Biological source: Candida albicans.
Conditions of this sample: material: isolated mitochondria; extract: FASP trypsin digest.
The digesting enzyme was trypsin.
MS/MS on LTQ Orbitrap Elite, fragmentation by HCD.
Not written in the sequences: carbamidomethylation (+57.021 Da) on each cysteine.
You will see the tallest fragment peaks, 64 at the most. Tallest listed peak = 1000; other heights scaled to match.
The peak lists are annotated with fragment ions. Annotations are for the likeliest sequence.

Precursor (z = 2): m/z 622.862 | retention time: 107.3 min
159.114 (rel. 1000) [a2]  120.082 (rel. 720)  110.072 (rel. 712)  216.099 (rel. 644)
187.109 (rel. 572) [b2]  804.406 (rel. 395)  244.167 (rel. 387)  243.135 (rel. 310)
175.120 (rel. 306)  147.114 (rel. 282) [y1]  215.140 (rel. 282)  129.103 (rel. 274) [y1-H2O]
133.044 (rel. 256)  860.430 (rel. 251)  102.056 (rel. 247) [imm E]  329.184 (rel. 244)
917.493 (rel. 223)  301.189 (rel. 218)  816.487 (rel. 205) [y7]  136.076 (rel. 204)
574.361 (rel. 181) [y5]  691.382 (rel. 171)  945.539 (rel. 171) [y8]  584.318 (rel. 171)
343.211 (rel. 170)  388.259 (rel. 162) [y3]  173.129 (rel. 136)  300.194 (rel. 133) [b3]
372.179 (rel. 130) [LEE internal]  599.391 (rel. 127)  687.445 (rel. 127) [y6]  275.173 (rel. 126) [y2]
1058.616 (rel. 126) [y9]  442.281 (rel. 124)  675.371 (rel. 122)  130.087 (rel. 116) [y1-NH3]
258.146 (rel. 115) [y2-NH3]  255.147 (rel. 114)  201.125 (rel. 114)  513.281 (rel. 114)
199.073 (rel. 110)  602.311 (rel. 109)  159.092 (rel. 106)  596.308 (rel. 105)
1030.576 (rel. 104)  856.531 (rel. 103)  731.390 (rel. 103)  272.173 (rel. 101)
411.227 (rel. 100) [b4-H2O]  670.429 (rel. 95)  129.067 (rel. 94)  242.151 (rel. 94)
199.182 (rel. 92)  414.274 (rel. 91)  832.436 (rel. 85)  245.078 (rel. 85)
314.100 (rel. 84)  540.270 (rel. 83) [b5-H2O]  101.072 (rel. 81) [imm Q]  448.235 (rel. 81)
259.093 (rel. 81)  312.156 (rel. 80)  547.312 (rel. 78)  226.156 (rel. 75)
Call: SVLEEISVLQK
Certainty: secure
Modifications: none
Formula: C55H97N13O19
Monoisotopic mass: 1243.7024 Da
Protein's organism: Candida albicans
Measured neutral mass: 1243.709 Da
Residues the ladder does not order: S1-V2, S7-V8